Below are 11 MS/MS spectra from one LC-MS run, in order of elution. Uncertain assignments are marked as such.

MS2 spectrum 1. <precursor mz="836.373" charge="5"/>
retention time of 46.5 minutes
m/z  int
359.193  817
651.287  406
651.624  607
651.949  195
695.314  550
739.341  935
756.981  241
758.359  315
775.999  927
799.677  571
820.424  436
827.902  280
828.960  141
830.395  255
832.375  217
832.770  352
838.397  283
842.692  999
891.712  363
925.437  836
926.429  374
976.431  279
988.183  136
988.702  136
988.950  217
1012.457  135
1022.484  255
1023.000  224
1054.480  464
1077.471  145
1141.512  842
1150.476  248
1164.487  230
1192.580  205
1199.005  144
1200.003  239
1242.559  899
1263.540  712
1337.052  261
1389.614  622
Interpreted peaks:
359.193	y3
739.341	y7
838.397	y8
925.437	y9
1054.480	y10
1141.512	y11
1242.559	y12
1389.614	y13
695.314	y13^2+
1022.484	b10
758.359	b15^2+
976.431	b19^2+
651.287	b19^3+
1077.471	b21^2+
756.981	b22^3+
775.999	b23^3+
1199.005	b24^2+
799.677	b24^3+
1263.540	b25^2+
842.692	b25^3+
1337.052	b26^2+
891.712	b26^3+
832.375	parent-NH3^5+
651.624	b19^3+ isotope
Sequences that fit:
* PETTLTNGHANANGHSGYEMADGAEFLFTSESVGEGHPDK with an M+3 precursor - 90%
Elemental formula: C177H260N50O66S | Theoretical neutral mass: 4173.8246 Da | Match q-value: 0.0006 | Protein: S-adenosylmethionine synthase (PSYICH_LOCUS13499, A0A9P0D1E4)

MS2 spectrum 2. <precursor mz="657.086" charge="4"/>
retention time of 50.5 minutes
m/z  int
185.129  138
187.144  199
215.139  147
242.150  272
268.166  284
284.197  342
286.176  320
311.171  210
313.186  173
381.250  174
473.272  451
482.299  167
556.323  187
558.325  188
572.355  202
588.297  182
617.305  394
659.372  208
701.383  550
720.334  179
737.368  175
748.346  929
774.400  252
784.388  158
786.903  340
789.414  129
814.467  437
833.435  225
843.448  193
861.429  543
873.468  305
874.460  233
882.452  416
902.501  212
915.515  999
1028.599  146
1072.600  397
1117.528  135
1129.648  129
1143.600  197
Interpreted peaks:
558.325	y5
659.372	y6
774.400	y7
873.468	y8
1143.600	y11
784.388	y14^2+
882.452	y16^2+
617.305	b5
748.346	b6
861.429	b7
833.435	a7
311.171	int(PVN)
313.186	int(NVV)
Sequences that fit:
* ARPEYMLPVNFYGNVVDTPEGKK with an M+1 precursor - 90%
Elemental formula: C119H182N30O35S | Theoretical neutral mass: 2623.3105 Da | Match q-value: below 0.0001 | Protein: Alpha-1,4 glucan phosphorylase (PSYICH_LOCUS817, A0A9P0CIF6)

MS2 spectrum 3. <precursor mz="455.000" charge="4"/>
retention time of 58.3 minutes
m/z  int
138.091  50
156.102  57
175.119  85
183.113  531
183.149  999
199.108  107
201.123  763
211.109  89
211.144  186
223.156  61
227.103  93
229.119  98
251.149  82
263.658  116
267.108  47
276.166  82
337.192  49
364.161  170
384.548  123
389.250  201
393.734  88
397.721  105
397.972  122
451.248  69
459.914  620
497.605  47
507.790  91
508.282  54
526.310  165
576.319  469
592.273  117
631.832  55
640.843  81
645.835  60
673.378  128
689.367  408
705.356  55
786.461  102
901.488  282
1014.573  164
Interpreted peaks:
175.119	y1
276.166	y2
389.250	y3
526.310	y4
263.658	y4^2+
673.378	y5
337.192	y5^2+
786.461	y6
393.734	y6^2+
901.488	y7
451.248	y7^2+
1014.573	y8
507.790	y8^2+
576.319	y9^2+
384.548	y9^3+
640.843	y10^2+
689.367	y11^2+
459.914	y11^3+
497.605	y12^3+
397.721	y13^4+
229.119	b2
645.835	b11^2+
631.832	y10-H2O^2+
211.109	b2-H2O
201.123	a2
183.149	int(PI-CO)
199.108	int(PE-CO)
211.144	int(PI)
223.156	int(HI-CO)
227.103	int(PE)
251.149	int(HI)
267.108	int(EH)
364.161	int(PEH)
592.273	int(PEHID)
705.356	int(PEHIDI)
397.972	y13^4+ isotope
Sequences that fit:
* EVPIPEHIDIFHLTR with an M+1 precursor - 99%
Elemental formula: C84H130N22O23 | Theoretical neutral mass: 1814.9679 Da | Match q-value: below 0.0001 | Protein: ATP-binding cassette sub-family F member 2 (PSYICH_LOCUS14820, A0A9P0GHY1)

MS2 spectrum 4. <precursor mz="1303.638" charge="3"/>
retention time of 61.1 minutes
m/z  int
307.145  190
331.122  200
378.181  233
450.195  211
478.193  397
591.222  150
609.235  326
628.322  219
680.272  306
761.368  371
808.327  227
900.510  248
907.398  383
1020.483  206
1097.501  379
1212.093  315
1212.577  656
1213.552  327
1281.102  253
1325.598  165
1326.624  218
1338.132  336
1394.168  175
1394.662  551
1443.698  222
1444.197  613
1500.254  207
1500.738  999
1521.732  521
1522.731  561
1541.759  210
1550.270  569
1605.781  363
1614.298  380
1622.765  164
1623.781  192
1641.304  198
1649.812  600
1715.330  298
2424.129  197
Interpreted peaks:
307.145	y2
378.181	y3
628.322	y5
1097.501	y9
1325.598	y11
1521.732	y13
761.368	y13^2+
1622.765	y14
2424.129	y22
1212.577	y22^2+
1281.102	y23^2+
1338.132	y24^2+
1394.662	y25^2+
1444.197	y26^2+
1500.738	y27^2+
1550.270	y28^2+
1614.298	y29^2+
1649.812	y30^2+
1715.330	y31^2+
331.122	b4
478.193	b5
609.235	b6
680.272	b7
808.327	b8
907.398	b9
1020.483	b10
1605.781	y14-NH3
1541.759	y28-NH3^2+
1641.304	y30-NH3^2+
591.222	b6-H2O
450.195	a5
1522.731	y13 isotope
1623.781	y14 isotope
Sequences that fit:
* GASDFMAQVIVLNHPGQIAN[Deamidated]GYTPVLDC[Carbamidomethyl]HTAHIAC[Carbamidomethyl]K with an M+2 precursor - 85%
Elemental formula: C170H264N48O52S3 | Theoretical neutral mass: 3905.8651 Da | Protein: Elongation factor 1-alpha (PSYICH_LOCUS10810, A0A9P0CXA2)

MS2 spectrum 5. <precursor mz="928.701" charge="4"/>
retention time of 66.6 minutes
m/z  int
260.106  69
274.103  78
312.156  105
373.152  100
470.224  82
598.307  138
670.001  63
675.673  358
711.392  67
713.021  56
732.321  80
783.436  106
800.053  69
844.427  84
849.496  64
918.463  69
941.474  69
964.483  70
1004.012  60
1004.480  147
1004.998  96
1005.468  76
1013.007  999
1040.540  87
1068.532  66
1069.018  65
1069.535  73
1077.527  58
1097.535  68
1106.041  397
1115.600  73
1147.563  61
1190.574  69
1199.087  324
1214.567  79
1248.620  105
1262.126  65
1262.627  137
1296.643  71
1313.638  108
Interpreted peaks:
598.307	y5
711.392	y6
1115.600	y9
964.483	y17^2+
1013.007	y18^2+
675.673	y18^3+
1077.527	y19^2+
1106.041	y20^2+
1199.087	y21^2+
1248.620	y22^2+
274.103	b3
470.224	b5
732.321	b7
1214.567	b12
1313.638	b13
1068.532	y19-H2O^2+
1069.018	y19-NH3^2+
1097.535	y20-NH3^2+
1190.574	y21-NH3^2+
1296.643	y23-NH3^2+
312.156	int(PVD)
373.152	int(WGE)
Sequences that fit:
* SGEPVDFNTGPIVWGEPGTNGQHAFYQLIHQGTR with an M+2 precursor - 90%
Elemental formula: C166H241N47O51 | Theoretical neutral mass: 3708.7710 Da | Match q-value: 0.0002 | Protein: Glucose-6-phosphate isomerase (PSYICH_LOCUS11552, A0A9P0CXS1)

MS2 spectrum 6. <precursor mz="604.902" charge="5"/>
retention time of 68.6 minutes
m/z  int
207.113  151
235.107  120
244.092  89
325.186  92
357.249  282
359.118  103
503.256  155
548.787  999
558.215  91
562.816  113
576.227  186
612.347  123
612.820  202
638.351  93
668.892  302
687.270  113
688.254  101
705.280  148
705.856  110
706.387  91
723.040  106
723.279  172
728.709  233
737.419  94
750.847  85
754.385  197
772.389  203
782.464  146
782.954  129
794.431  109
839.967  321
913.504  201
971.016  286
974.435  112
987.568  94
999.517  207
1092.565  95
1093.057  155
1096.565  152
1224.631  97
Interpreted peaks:
638.351	y5
737.419	y6
987.568	y8
562.816	y9^2+
612.347	y10^2+
668.892	y11^2+
839.967	y14^2+
913.504	y15^2+
971.016	y16^2+
1092.565	y19^2+
728.709	y19^3+
576.227	b6
558.215	b6-H2O
705.280	b7-H2O
244.092	int(GGE)
359.118	int(GGED)
Sequences that fit:
* STNGDTFLGGEDFDNILVHHLVSEFKK with an M+1 precursor - 90%
Elemental formula: C135H203N35O44 | Theoretical neutral mass: 3018.4723 Da | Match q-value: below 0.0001 | Protein: Heat shock 70 kDa protein cognate 5 (PSYICH_LOCUS1423, A0A9P0G7L8)

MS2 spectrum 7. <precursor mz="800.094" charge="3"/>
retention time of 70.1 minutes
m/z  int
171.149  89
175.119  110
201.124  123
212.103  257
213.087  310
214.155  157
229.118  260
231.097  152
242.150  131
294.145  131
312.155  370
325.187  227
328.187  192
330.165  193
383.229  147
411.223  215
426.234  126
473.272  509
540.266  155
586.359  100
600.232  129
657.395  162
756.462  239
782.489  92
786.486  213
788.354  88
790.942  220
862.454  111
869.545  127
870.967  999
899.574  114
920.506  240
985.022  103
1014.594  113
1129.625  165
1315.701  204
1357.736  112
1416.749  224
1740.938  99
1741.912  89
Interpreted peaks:
786.486	y8
899.574	y9
1014.594	y10
1129.625	y11
1315.701	y12
1416.749	y13
1740.938	y16
870.967	y16^2+
920.506	y17^2+
985.022	y18^2+
231.097	b2
330.165	b3
862.454	y16-NH3^2+
213.087	b2-H2O
312.155	b3-H2O
411.223	b4-H2O
540.266	b5-H2O
201.124	int(TV)
212.103	int(PN)
229.118	int(VE)
242.150	int(GLA)
325.187	int(PNI)
328.187	int(VVE)
426.234	int(PNIT)
Sequences that fit:
* ETVVEVPNITWDDIGGLANVKK with an M+1 precursor - 99%
Elemental formula: C107H173N27O35 | Theoretical neutral mass: 2396.2587 Da | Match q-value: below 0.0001 | Protein: vesicle-fusing ATPase (PSYICH_LOCUS3074, A0A9P0G9Y4)

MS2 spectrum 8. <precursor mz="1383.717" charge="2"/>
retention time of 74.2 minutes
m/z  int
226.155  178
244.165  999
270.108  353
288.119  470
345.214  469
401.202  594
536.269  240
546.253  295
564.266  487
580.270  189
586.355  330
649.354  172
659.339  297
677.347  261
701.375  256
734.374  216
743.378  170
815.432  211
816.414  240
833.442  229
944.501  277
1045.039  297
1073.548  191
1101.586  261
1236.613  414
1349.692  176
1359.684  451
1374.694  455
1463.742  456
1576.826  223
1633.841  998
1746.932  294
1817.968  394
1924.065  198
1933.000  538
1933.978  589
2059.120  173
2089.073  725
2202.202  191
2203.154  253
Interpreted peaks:
244.165	y2
345.214	y3
586.355	y5
701.375	y6
816.414	y7
944.501	y8
1073.548	y9
1236.613	y10
1349.692	y11
1463.742	y12
1576.826	y13
1633.841	y14
1746.932	y15
1817.968	y16
1933.000	y17
2089.073	y19
1045.039	y19^2+
1101.586	y20^2+
288.119	b3
401.202	b4
564.266	b5
677.347	b6
734.374	b7
833.442	b8
226.155	y2-H2O
270.108	b3-H2O
546.253	b5-H2O
659.339	b6-H2O
815.432	b8-H2O
536.269	a5
649.354	a6
1374.694	parent-NH3^2+
Sequences that fit:
* GTELYLGVDALGLNIYEKDDQLTPK with an M+1 precursor - 99%
Elemental formula: C124H197N29O42 | Theoretical neutral mass: 2764.4171 Da | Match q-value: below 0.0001 | Protein: Moesin/ezrin/radixin homolog 1 (PSYICH_LOCUS7310, A0A9P0GAJ8)

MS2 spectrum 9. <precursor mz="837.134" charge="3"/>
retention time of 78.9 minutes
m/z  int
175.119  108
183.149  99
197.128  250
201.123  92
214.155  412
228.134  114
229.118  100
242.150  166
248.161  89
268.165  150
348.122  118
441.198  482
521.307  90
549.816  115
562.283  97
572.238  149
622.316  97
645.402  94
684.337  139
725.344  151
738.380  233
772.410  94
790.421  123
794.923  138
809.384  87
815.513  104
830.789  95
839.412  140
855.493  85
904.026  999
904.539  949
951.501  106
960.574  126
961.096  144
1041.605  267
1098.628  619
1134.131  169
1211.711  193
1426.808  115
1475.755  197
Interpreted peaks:
175.119	y1
645.402	y5
815.513	y7
1041.605	y9
521.307	y9^2+
1098.628	y10
549.816	y10^2+
1211.711	y11
1426.808	y13
855.493	y16^2+
904.026	y17^2+
960.574	y18^2+
1134.131	y21^2+
242.150	b2
441.198	b4-NH3
572.238	b5-NH3
684.337	b6-H2O
951.501	b9-H2O
214.155	a2
830.789	parent-H2O^3+
201.123	int(LS)
268.165	int(LPG)
348.122	int(TDM)
Sequences that fit:
* QITDMLPGILSQLGPEGITQLKR with an M+1 precursor - 99%
Elemental formula: C110H190N30O34S | Theoretical neutral mass: 2507.3781 Da | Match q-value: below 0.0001 | Protein: Transcription factor BTF3 (PSYICH_LOCUS15410, A0A9P0GMB0)

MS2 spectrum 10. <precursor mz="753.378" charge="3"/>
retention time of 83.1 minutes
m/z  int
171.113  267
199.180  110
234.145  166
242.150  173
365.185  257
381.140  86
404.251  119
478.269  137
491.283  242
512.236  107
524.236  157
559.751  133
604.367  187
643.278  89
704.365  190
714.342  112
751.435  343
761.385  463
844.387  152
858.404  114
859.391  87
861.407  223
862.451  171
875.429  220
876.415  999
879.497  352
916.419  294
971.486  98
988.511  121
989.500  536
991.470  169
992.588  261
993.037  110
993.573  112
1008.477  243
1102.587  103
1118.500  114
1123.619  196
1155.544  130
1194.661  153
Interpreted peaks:
404.251	y4
491.283	y5
604.367	y6
751.435	y7
879.497	y8
1123.619	y10
1194.661	y11
171.113	b2
916.419	b9
Sequences that fit:
* VAMQDATAQM[Oxidation]AMLQFISSGLK with an M+1 precursor - 55%
* VAMQDATAQMAM[Oxidation]LQFISSGLK with an M+1 precursor - 30%
The site of the modification is ambiguous.
Protein: Aconitate hydratase, mitochondrial (PSYICH_LOCUS15597, A0A9P0GMS2)

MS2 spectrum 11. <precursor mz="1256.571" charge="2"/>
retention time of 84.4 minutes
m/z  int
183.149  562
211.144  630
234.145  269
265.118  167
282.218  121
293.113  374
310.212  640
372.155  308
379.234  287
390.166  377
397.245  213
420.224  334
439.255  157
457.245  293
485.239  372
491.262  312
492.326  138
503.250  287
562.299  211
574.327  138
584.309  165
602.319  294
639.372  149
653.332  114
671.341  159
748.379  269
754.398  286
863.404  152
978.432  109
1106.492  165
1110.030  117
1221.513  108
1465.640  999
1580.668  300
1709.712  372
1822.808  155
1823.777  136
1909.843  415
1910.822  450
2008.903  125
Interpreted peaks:
234.145	y2
420.224	y3
491.262	y4
562.299	y5
748.379	y6
863.404	y7
978.432	y8
1106.492	y9
1221.513	y10
1465.640	y12
1580.668	y13
1709.712	y14
1822.808	y15
2008.903	y17
293.113	b2
390.166	b3
503.250	b4
602.319	b5
372.155	b3-H2O
485.239	b4-H2O
584.309	b5-H2O
671.341	b6-H2O
265.118	a2
574.327	a5
183.149	int(PI-CO)
211.144	int(PI)
310.212	int(PIV)
397.245	int(PIVS)
639.372	int(PIVSIE)
Sequences that fit:
* EYPIVSIEDPFDQDDWAAWSK with an M+1 precursor - 99%
Elemental formula: C116H159N25O38 | Theoretical neutral mass: 2510.1278 Da | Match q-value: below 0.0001 | Protein: Enolase (PSYICH_LOCUS12029, A0A9P0GK15)

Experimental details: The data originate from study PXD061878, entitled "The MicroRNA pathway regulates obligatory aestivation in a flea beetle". Sample origin: Psylliodes chrysocephalus. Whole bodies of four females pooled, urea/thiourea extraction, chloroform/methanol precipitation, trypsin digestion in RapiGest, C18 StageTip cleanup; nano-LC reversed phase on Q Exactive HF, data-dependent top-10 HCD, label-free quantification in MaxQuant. Conditions of this sample: material: whole body, adult females (pool of 4). Digested with trypsin. Fragmentation technique: HCD.